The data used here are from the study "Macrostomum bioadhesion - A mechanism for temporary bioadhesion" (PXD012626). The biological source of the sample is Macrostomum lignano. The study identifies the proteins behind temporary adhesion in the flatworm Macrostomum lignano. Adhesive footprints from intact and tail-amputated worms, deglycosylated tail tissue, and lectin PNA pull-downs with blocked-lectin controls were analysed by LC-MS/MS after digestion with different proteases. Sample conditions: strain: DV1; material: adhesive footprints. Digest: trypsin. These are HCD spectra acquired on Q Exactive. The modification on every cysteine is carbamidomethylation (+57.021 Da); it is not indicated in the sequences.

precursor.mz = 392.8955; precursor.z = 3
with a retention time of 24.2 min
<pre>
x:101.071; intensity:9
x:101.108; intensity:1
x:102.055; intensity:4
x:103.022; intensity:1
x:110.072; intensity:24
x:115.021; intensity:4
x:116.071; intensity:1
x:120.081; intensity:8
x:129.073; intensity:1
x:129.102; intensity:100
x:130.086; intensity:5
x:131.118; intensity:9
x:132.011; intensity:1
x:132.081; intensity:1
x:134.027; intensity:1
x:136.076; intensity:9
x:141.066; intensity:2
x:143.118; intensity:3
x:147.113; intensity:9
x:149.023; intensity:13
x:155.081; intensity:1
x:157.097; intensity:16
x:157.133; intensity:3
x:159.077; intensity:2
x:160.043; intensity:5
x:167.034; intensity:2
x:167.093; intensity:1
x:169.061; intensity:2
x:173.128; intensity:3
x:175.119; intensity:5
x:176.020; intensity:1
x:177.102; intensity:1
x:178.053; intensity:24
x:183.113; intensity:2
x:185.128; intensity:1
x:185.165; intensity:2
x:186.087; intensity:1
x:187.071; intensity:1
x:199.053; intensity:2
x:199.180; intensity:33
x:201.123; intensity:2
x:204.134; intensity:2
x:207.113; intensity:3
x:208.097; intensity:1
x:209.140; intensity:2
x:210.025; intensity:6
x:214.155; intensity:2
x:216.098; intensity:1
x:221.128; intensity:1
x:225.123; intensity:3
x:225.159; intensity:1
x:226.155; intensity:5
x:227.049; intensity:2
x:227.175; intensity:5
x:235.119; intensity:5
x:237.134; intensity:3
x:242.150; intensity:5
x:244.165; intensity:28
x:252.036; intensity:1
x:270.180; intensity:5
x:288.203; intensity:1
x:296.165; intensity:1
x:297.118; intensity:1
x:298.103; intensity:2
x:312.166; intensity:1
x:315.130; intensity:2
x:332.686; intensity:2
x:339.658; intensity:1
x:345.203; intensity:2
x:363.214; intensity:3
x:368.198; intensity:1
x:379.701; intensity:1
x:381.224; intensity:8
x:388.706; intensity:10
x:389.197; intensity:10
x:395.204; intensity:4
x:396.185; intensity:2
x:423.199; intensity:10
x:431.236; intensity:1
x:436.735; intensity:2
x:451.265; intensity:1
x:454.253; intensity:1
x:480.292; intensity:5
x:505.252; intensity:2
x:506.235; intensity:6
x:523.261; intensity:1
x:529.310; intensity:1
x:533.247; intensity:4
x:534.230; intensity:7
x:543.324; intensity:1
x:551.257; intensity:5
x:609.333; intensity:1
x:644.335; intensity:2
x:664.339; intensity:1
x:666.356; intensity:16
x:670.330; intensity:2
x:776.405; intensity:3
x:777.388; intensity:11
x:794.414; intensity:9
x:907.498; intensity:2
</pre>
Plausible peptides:
- GVIIQGEVHPK | 99%
Mods: none; Molecular formula: C53H89N15O15; Calculated mass: 1175.6663 Da; Mass error: -1.3 ppm; Explained intensity: 66%; Precursor neutral mass: 1175.665 Da
Labelled peaks: 129.102 a2 | 199.180 II-CO internal | 244.165 y2 | 110.072 immonium H | 666.356 y6 | 157.097 b2 | 777.388 y7-NH3 | 388.706 y7-H2O 2+ | 389.197 y7-NH3 2+ | 423.199 GEVH internal | 101.071 immonium Q | 147.113 y1 | 794.414 y7 | 381.224 y3 | 227.175 II internal | 226.155 y2-H2O | 480.292 y4 | 235.119 HP internal | 130.086 y1-NH3 | 270.180 b3 | 242.150 IQ internal | 102.055 immonium E | 237.134 VH internal | 776.405 y7-H2O | 363.214 y3-H2O | 907.498 y8 | 214.155 IQ-CO internal | 315.130 QGE internal | 159.077 GE-CO internal | 169.061 GE-H2O internal | 209.140 VH-CO internal | 609.333 y5 | 187.071 GE internal | 454.253 y8 2+ | 186.087 QG internal | 101.108 immonium K | 296.165 y5-H2O 2+ | 297.118 QGE-H2O internal